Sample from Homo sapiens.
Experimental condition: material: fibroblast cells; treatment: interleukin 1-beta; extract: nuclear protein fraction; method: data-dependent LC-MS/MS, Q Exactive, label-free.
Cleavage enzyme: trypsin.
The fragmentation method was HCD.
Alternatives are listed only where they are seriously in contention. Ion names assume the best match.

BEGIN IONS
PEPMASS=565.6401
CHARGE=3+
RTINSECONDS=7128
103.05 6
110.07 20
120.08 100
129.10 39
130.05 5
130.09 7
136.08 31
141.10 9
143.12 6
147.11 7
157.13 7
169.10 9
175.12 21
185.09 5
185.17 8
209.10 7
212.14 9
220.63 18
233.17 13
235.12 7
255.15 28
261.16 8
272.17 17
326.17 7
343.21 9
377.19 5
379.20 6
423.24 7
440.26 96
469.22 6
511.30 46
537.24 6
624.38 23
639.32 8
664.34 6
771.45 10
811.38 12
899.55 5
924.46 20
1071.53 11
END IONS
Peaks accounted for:
mz,ion
175.12,y1
272.17,y2
343.21,y3
440.26,y4
220.63,y4(2+)
511.30,y5
624.38,y6
771.45,y7
469.22,b4
639.32,b6
811.38,b8
924.46,b9
1071.53,b10
255.15,y2-NH3
423.24,y4-NH3
141.10,internal AP-CO
169.10,internal AP
209.10,internal HA
233.17,internal LF-CO
235.12,internal PH
261.16,internal LF
377.19,internal PHAA
110.07,immonium H
120.08,immonium F
136.08,immonium Y
Hits:
#1 YPHAAVN[Deamidated]GLFLAPAPR (confident)
Formula: C80H119N21O20
Bonds covered: 10 of 15
Protein match: ER membrane protein complex subunit 9 (EMC9, Q9Y3B6)
Position in protein: 21-36
Organism: Homo sapiens